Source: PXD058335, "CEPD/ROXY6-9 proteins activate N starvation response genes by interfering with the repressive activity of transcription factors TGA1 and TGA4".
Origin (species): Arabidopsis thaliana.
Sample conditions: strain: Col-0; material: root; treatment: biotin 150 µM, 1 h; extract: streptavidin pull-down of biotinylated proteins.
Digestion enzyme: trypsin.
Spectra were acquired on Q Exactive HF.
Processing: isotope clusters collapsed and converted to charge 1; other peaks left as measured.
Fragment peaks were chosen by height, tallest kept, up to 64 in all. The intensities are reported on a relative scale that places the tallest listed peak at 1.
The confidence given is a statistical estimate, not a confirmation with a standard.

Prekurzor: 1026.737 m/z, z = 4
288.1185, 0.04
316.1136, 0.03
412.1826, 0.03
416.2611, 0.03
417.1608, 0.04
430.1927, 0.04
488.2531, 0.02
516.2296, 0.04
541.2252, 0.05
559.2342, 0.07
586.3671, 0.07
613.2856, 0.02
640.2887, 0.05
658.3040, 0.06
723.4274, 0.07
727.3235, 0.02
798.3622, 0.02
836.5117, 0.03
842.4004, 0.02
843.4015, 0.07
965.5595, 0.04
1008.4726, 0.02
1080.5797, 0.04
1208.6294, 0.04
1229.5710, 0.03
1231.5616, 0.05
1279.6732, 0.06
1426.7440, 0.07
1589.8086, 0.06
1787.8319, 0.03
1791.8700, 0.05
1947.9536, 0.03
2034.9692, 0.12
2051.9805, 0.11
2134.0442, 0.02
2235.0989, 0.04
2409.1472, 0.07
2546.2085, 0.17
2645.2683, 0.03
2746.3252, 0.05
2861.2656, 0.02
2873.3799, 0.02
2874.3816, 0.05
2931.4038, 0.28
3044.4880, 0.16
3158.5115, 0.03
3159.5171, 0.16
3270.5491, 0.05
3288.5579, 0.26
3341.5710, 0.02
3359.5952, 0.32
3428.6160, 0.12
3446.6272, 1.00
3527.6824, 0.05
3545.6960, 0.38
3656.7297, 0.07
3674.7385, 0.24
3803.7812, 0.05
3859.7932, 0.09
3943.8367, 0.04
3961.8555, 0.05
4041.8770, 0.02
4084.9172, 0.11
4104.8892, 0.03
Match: AATGEEVSAEDLGGATVHC[Propionamide]TVSGVSDYFAQDELHGLAIGR
Assignment confidence: strong
Bond coverage: 29 of 39
Stretches of unproven order: T3-G4, G14-A15, V21-S22, G23-V24, S25-D26, G35-L36, A37-R40
Assignments:
288.1185 internal-TGE
316.1136 internal-GEE
412.1826 b5-H2O
416.2611 y4
417.1608 internal-TGEE
430.1927 b5
541.2252 b6-H2O
559.2342 b6
586.3671 y6
640.2887 b7-H2O
658.3040 b7
723.4274 y7
727.3235 b8-H2O
798.3622 b9-H2O
836.5117 y8
965.5595 y9
1080.5797 y10
1208.6294 y11
1279.6732 y12
1426.7440 y13
1589.8086 y14
1791.8700 y16
1947.9536 y18
2134.0442 y20
2235.0989 y21
2409.1472 y22
2546.2085 y23
2645.2683 y24
2746.3252 y25
2874.3816 y27
2931.4038 y28
3044.4880 y29
3159.5171 y30
3270.5491 y31-H2O
3288.5579 y31
3341.5710 y32-H2O
3359.5952 y32
3428.6160 y33-H2O
3446.6272 y33
3527.6824 y34-H2O
3545.6960 y34
3656.7297 y35-H2O
3674.7385 y35
3803.7812 y36
3943.8367 y38-H2O
3961.8555 y38